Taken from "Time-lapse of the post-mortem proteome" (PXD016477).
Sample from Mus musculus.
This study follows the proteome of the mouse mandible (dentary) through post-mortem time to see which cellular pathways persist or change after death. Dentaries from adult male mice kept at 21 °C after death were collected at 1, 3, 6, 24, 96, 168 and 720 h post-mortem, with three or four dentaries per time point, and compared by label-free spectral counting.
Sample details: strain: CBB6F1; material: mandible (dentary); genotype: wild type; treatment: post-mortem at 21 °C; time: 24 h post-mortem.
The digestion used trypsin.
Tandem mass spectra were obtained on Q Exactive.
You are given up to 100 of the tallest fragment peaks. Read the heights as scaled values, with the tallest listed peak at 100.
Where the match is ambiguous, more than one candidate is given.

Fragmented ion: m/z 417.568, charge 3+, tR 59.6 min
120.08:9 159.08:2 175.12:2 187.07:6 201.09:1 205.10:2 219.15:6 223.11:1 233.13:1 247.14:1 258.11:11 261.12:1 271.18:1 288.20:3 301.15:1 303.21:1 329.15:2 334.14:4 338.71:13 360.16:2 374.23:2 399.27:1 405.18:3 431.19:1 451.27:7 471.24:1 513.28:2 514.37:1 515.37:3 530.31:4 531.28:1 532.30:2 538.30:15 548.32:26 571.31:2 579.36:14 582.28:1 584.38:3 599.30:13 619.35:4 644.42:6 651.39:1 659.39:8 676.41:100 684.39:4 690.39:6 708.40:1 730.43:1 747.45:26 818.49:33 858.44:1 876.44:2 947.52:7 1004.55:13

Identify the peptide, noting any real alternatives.
VFGEAAPYLRK
Chance of being right: 0.99

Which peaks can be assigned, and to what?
[(120.08, "imm. F"), (159.08, "GE-CO internal"), (187.07, "GE internal"), (201.09, "EA internal"), (205.10, "FG internal"), (219.15, "a2"), (233.13, "PY-CO internal"), (247.14, "b2"), (258.11, "GEA internal"), (261.12, "PY internal"), (303.21, "y2"), (329.15, "GEAA internal"), (334.14, "FGE internal"), (338.71, "y5^2+"), (374.23, "y6^2+"), (399.27, "y3-NH3"), (405.18, "FGEA internal"), (530.31, "PYLR internal"), (579.36, "y4"), (659.39, "y5-NH3"), (676.41, "y5"), (747.45, "y6"), (818.49, "y7"), (947.52, "y8"), (1004.55, "y9")]

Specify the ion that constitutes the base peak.
Peak at m/z 676.41, assigned y5: the last 5 residues (PYLRK), charge 1+.

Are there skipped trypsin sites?
Total missed: 1 (after R10).